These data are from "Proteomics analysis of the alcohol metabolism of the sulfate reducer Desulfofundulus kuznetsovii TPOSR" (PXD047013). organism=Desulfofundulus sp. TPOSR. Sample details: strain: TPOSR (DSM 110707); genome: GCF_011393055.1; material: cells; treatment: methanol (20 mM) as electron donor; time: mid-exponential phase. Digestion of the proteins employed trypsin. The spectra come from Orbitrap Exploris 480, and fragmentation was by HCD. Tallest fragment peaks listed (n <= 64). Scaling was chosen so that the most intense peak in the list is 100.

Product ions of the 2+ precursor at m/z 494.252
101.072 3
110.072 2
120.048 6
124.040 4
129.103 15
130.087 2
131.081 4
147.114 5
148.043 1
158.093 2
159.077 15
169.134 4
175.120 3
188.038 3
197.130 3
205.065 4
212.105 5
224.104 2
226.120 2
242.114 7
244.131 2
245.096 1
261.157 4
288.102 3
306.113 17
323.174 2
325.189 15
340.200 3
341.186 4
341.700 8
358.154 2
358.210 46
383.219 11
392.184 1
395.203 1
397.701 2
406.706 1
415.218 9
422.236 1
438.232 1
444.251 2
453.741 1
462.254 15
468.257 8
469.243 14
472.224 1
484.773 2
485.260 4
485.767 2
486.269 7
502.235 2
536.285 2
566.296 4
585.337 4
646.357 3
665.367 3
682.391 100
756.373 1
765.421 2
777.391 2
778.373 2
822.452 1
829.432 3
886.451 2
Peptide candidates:
- TGM[Oxidation]PVQPNK	0.99
Chemical formula: C41H70N12O14S; Monoisotopic mass: 986.4855 Da; Intensity explained: 87%; Bond coverage: 8 of 8; Observed mass: 986.489 Da; Stretches of unproven order: none
Peaks accounted for:
* 101.072 = imm Q
* 129.103 = y1-18
* 130.087 = y1-17
* 131.081 = a2
* 147.114 = y1
* 159.077 = b2
* 169.134 = internal PV-28
* 197.130 = internal PV
* 205.065 = internal GM[Oxidation]
* 212.105 = internal PN
* 226.120 = internal QP
* 242.114 = b3-64
* 244.131 = y2-17
* 245.096 = internal M[Oxidation]P
* 261.157 = y2
* 288.102 = b3-18
* 306.113 = b3
* 325.189 = internal PVQ
* 340.200 = y3-18
* 341.186 = y3-17
* 341.700 = y6(2+)
* 358.210 = y3
* 383.219 = y7-64(2+)
* 406.706 = y7-17(2+)
* 415.218 = y7(2+)
* 462.254 = p-64(2+)
* 468.257 = y4-18
* 469.243 = y4-17
* 472.224 = internal M[Oxidation]PVQ
* 486.269 = y4
* 502.235 = b5
* 536.285 = internal PVQPN
* 566.296 = b6-64
* 585.337 = y5
* 665.367 = y6-17
* 682.391 = y6
* 777.391 = b8-64
* 822.452 = y8-64
* 829.432 = y7
* 886.451 = y8